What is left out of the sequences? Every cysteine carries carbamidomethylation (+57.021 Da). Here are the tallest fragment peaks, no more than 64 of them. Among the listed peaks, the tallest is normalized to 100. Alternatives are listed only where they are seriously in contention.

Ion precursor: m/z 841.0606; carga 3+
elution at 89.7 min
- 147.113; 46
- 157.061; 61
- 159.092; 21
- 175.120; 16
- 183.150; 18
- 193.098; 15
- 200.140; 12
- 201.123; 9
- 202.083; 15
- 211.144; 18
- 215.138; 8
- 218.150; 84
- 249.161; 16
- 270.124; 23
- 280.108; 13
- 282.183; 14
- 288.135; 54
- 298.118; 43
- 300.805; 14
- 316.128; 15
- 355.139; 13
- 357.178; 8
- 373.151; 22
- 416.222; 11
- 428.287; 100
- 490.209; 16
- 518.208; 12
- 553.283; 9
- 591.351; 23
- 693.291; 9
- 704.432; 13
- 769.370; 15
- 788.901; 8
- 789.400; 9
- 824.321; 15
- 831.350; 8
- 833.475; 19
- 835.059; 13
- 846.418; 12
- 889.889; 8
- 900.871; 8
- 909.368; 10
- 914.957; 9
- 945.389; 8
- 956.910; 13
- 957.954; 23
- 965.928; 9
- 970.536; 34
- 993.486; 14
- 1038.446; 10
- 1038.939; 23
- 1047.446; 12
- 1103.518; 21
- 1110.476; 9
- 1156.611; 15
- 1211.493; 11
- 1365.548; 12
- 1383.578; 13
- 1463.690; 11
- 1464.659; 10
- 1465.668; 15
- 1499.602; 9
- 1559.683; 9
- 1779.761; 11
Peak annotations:
- y1, 147.113
- y2, 218.150
- y4, 428.287
- y5, 591.351
- y6, 704.432
- y7, 833.475
- y8, 970.536
- y9, 1156.611
- y13++, 788.901
- y16++, 957.954
- y17++, 993.486
- y19++, 1103.518
- b2, 316.128
- b3, 373.151
- b7, 831.350
- b8, 945.389
- b12, 1365.548
- b15++, 909.368
- b16++, 965.928
- b17++, 1047.446
- y2-H2O, 200.140
- y2-NH3, 201.123
- b2-H2O, 298.118
- b3-H2O, 355.139
- b4-H2O, 518.208
- b11-NH3, 1211.493
- b15-NH3++, 900.871
- b16-H2O++, 956.910
- b17-H2O++, 1038.446
- b17-NH3++, 1038.939
- a2, 288.135
- precursor-H2O+++, 835.059
- int. PI-CO, 183.150
- int. PI, 211.144
- int. PIA, 282.183
- imm W, 159.092
- y13++ M+1, 789.400
Proposed peptide: EWGYASHNGPEHWHELYPIAK (99%)
PTMs: none; Calculated mass: 2520.1611 Da; Cleavages seen: 14 of 20; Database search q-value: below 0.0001; Protein: Carbonic anhydrase 3 (Ca3, P14141); Species: Rattus norvegicus; Neutral mass: 2520.160 Da

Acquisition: The sample was sourced from Rattus norvegicus. Sample conditions: strain: Sprague-Dawley; material: liver; treatment: none (standard diet alone); dose: 0 mg/kg body weight; medium: standard diet; time: 12 weeks. Digestion: trypsin. Setup: Q Exactive, HCD.